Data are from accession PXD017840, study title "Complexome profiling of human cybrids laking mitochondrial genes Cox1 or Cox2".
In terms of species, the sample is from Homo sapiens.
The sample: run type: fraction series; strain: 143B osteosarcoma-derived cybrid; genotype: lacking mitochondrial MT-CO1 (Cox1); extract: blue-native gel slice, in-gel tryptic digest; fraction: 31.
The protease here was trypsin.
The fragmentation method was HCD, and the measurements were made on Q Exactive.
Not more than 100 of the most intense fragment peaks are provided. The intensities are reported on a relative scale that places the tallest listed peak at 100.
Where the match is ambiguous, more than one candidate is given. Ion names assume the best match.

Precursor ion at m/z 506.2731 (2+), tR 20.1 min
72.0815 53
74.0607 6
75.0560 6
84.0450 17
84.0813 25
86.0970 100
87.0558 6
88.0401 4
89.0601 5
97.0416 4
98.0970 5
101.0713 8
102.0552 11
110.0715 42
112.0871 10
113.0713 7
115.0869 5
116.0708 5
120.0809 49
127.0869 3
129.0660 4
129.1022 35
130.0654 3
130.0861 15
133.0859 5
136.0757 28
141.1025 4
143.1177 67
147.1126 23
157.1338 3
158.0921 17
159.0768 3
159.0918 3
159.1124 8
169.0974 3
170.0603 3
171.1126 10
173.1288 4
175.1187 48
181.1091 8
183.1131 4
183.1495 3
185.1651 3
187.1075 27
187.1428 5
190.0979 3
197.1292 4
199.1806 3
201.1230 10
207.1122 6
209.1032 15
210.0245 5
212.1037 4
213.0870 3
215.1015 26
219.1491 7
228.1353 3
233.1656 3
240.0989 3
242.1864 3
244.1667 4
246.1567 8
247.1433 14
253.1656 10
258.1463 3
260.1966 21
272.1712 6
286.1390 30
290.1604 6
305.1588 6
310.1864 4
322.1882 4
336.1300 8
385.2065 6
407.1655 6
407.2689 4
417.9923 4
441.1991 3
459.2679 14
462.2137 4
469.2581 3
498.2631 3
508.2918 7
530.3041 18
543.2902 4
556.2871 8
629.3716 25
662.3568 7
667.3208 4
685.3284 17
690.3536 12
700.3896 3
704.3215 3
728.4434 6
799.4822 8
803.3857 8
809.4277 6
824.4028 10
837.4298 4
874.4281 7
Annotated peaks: 175.12 y1, 322.19 y2, 469.26 y3, 556.29 y4, 685.33 y5, 171.11 b1, 543.29 b4, 690.35 b5, 837.43 b6, 158.09 y1-NH3, 305.16 y2-NH3, 667.32 y5-H2O, 824.40 y6-NH3, 310.19 b2-NH3, 143.12 a1, 662.36 a5, 809.43 a6, 84.05 imm(E-H2O), 86.10 imm(L/I), 102.06 imm(E), 112.09 imm(R-NH3), 120.08 imm(F)
Best match: (+57.02)-IRESFFR (80%) / another sequence or form (20%)